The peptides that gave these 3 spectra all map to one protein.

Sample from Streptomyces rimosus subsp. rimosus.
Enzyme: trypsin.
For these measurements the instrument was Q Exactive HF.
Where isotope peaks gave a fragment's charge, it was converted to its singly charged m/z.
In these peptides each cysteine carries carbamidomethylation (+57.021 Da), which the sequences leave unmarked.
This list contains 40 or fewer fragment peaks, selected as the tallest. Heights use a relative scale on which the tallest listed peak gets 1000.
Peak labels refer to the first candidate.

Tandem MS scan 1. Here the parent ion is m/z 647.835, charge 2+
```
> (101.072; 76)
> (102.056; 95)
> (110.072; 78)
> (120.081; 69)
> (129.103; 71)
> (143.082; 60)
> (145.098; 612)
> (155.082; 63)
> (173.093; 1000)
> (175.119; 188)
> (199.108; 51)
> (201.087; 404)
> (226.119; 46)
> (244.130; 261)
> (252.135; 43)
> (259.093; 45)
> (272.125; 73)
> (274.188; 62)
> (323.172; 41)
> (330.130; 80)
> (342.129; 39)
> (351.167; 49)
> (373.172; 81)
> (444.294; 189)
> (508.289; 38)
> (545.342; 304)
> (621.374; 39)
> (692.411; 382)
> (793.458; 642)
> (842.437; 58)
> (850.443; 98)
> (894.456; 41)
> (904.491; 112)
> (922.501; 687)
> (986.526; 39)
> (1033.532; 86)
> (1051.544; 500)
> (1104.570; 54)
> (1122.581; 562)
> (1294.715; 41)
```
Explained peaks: [(173.093, "b2"), (922.501, "y8"), (793.458, "y7"), (145.098, "a2"), (1122.581, "y10"), (1051.544, "y9"), (201.087, "int. AE"), (692.411, "y6"), (545.342, "y5"), (244.130, "b3"), (444.294, "y4"), (175.119, "y1"), (904.491, "y8-18"), (102.056, "imm(E)"), (1033.532, "y9-18"), (373.172, "b4"), (330.130, "int. AEE"), (272.125, "int. AAE"), (120.081, "imm(F)"), (155.082, "b2-18"), (274.188, "y2"), (143.082, "int. AA"), (1104.570, "y10-18"), (226.119, "b3-18"), (259.093, "int. EE")]
Best hit: TAAEETFTGLVR (confidence 0.99)

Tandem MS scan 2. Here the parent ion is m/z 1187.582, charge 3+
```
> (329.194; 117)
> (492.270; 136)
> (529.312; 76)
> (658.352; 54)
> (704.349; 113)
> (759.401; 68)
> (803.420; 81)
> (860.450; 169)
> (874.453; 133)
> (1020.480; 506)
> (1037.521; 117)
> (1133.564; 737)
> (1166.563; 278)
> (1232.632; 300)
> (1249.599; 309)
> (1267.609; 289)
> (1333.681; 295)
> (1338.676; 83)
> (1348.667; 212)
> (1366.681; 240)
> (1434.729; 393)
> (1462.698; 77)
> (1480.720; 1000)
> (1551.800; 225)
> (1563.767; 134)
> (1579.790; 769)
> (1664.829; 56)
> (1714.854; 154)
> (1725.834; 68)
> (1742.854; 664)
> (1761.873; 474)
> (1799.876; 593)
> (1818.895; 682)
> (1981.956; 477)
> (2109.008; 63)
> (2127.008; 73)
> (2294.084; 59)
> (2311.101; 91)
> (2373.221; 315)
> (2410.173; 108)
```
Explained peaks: [(1480.720, "b13"), (1579.790, "b14"), (1133.564, "y10"), (1818.895, "y17"), (1742.854, "b15"), (1799.876, "b16"), (1020.480, "y9"), (1981.956, "y18"), (1761.873, "y16"), (1434.729, "y13"), (1249.599, "b11-18"), (1232.632, "y11"), (1333.681, "y12"), (1267.609, "b11"), (1166.563, "b10"), (1366.681, "b12"), (1551.800, "a14"), (1348.667, "b12-18"), (860.450, "y8"), (1714.854, "a15"), (492.270, "b4"), (1563.767, "y14"), (874.453, "b8"), (329.194, "y3"), (1037.521, "b9"), (704.349, "b6"), (2410.173, "b22-18"), (2311.101, "b21-18"), (1338.676, "a12"), (803.420, "b7"), (529.312, "y5"), (2127.008, "b19"), (759.401, "y7"), (1725.834, "b15-17"), (2109.008, "b19-18"), (1664.829, "y15"), (658.352, "y6")]
Best hit: TRPHPDVAYETVNVYGPTETTVLCTTETVGPR (confidence 0.99)

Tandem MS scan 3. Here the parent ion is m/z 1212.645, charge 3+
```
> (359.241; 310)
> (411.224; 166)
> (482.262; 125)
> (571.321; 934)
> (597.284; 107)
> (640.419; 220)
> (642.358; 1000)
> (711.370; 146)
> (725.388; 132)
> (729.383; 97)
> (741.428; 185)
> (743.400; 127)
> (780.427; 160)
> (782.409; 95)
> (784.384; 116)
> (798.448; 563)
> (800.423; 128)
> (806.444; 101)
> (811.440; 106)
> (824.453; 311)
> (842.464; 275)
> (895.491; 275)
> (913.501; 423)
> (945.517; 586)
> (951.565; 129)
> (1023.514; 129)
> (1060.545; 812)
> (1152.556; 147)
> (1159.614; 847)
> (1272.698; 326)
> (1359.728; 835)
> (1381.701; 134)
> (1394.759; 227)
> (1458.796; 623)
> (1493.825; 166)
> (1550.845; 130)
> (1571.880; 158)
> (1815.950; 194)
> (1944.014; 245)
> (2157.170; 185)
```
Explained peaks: [(571.321, "y5"), (1159.614, "y11"), (1359.728, "y13"), (1060.545, "y10"), (1458.796, "y14"), (945.517, "y9"), (798.448, "y8"), (913.501, "b10"), (1272.698, "y12"), (824.453, "b9-18"), (359.241, "y3"), (842.464, "b9"), (895.491, "b10-18"), (1944.014, "y19"), (1394.759, "b15"), (1815.950, "y17"), (741.428, "y7"), (411.224, "int. PVVD"), (1493.825, "b16"), (1571.880, "y15"), (725.388, "b8-18"), (1550.845, "b17"), (743.400, "b8"), (482.262, "int. PVVDA")]
Best hit: ALIGTADTVAPVVDAVGAAGADEIVSLVDFGVAPDALR (confidence 0.99)

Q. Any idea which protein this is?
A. Linear gramicidin synthase subunit B (lgrB1, A0ABY3YSQ8).